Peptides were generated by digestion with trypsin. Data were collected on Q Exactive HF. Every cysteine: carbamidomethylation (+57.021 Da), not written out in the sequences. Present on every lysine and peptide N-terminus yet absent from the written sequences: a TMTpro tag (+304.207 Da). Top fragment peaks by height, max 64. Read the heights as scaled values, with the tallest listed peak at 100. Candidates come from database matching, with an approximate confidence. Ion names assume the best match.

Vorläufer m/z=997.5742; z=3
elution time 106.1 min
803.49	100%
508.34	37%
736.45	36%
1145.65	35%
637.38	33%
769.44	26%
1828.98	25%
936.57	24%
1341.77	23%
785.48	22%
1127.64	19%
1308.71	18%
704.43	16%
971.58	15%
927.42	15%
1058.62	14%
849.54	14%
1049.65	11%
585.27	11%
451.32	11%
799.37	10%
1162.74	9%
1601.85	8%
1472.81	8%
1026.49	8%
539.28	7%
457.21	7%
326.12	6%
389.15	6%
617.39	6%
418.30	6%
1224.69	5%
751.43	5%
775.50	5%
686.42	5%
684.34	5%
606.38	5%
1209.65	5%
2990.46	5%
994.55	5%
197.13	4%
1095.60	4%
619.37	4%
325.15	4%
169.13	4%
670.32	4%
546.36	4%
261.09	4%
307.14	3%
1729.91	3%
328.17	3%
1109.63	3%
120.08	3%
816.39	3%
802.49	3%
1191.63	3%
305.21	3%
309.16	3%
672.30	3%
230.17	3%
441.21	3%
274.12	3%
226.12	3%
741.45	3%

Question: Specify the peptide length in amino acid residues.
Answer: It contains 23 residues.

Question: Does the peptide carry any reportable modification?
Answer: No reportable modification.

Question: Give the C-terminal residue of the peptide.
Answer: K, lysine.

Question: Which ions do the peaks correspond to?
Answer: 169.13 [internal-VP-CO], 197.13 [internal-VP], 261.09 [internal-ME], 305.21 [tag ion], 328.17 [internal-PVM], 389.15 [internal-MEQ], 418.30 [b1], 451.32 [y1], 457.21 [internal-PVME], 508.34 [y2], 539.28 [internal-PASSPV], 546.36 [b2], 585.27 [internal-PVMEQ], 617.39 [b3], 619.37 [y3-H2O], 637.38 [y3], 684.34 [internal-PVMEQV], 686.42 [b4-H2O], 704.43 [b4], 736.45 [y4], 775.50 [a5], 785.48 [b5-H2O], 803.49 [b5], 849.54 [y5], 936.57 [y6], 971.58 [b7], 1049.65 [y7], 1058.62 [b8], 1127.64 [b9-H2O], 1145.65 [b9], 1162.74 [y8], 1224.69 [b10-H2O], 1341.77 [b11], 1472.81 [b12], 1601.85 [b13], 1729.91 [b14], 1828.98 [b15]

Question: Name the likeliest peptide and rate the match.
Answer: IQASVPASSPVMEQVLLSLVEGK 99%

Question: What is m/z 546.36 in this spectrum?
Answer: Assignment for m/z 546.36: b2, i.e. the first 2 residues (IQ), charge 1+.